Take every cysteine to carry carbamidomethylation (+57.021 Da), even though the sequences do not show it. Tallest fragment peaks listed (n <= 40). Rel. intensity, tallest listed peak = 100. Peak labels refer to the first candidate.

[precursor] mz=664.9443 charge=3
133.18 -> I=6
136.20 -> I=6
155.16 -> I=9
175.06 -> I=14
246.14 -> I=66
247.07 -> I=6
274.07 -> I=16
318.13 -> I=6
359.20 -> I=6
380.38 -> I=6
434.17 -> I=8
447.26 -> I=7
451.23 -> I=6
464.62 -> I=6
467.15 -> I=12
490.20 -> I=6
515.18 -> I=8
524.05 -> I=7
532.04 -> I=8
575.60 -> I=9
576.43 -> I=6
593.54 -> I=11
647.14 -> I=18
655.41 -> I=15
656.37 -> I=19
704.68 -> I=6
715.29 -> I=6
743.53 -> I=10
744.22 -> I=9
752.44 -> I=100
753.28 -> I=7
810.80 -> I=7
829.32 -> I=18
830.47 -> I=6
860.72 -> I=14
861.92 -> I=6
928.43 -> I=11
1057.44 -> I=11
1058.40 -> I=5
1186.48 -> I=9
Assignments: 175.06: y1 +R, 715.29: y5, 829.32: y6 +N, 928.43: y7 +V, 464.62: y7 2+, 1057.44: y8 +E, 1186.48: y9 +E, 593.54: y9 2+, 752.44: y12 2+ +PGY, 860.72: y14 2+ +TD, 274.07: b2 +CI, 490.20: b4 +TD, 743.53: y12-H2O 2+, 133.18: a1, 246.14: a2, 136.20: Y immonium, 830.47: y6 13C, 1058.40: y8 13C
Peptide candidates: {"CITDPGYEEVNNCHER": "99%"}
Modifications: only the fixed ones; Monoisotopic mass: 1991.8102 Da; Error: +0.4 ppm; Backbone bonds with an ion: 8 of 15; Source protein: Pre-mRNA-splicing factor SYF1 (xab2, Q1LY92); Measured neutral mass: 1991.811 Da

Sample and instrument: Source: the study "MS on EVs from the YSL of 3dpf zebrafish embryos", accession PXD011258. Species: Danio rerio. Experimental condition: material: extracellular vesicles. For digestion, trypsin was used. Spectra from LTQ Orbitrap, fragmentation method HCD. Expect fragment mass errors of up to 0.5 m/z.